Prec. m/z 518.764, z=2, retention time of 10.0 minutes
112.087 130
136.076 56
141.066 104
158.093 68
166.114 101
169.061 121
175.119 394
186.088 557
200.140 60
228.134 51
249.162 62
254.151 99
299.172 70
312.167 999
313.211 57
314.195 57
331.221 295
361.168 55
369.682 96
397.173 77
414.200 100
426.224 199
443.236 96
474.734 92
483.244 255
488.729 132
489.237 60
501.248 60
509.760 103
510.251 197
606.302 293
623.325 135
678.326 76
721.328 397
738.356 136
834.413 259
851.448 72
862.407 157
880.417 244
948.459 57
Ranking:
  ANLDYERR - very strong
Modified residues: none
Chemical formula: C43H69N15O15
Explained intensity: 85%
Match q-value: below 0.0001
Protein: Phosphoadenosine phosphosulfate reductase (MMP1681, Q6LWM8)
Location: 301-308
Protein's organism: Methanococcus maripaludis
Neutral mass: 1035.513 Da
Residues the ladder does not order: Y5-E6
Peak labels:
112.087 130 imm(R-NH3)
136.076 56 imm(Y)
141.066 104 n/a
158.093 68 a2
166.114 101 n/a
169.061 121 b2-NH3
175.119 394 y1
186.088 557 b2
200.140 60 int. NL-CO
228.134 51 int. NL
249.162 62 n/a
254.151 99 n/a
299.172 70 b3
312.167 999 y4++
313.211 57 y2-H2O
314.195 57 y2-NH3
331.221 295 y2
361.168 55 y5-NH3++
369.682 96 y5++
397.173 77 b4-NH3
414.200 100 b4
426.224 199 y6++
443.236 96 y3-NH3
474.734 92 y7-NH3++
483.244 255 y7++
488.729 132 n/a
489.237 60 n/a
501.248 60 n/a
509.760 103 prec-H2O++
510.251 197 prec-NH3++
606.302 293 y4-NH3
623.325 135 y4
678.326 76 n/a
721.328 397 y5-NH3
738.356 136 y5
834.413 259 y6-NH3
851.448 72 n/a
862.407 157 b7
880.417 244 n/a
948.459 57 y7-NH3

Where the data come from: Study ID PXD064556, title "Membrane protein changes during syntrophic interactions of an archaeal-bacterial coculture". Organisms in this study: Nitratidesulfovibrio vulgaris str. Hildenborough and Methanococcus maripaludis S2. The sample: treatment: monoculture; material: whole cells; medium: CCMA medium, anaerobic, 37 °C; time: stationary phase. The proteins underwent trypsin digestion. MS2 spectra: HCD, acquired on Orbitrap Exploris 480.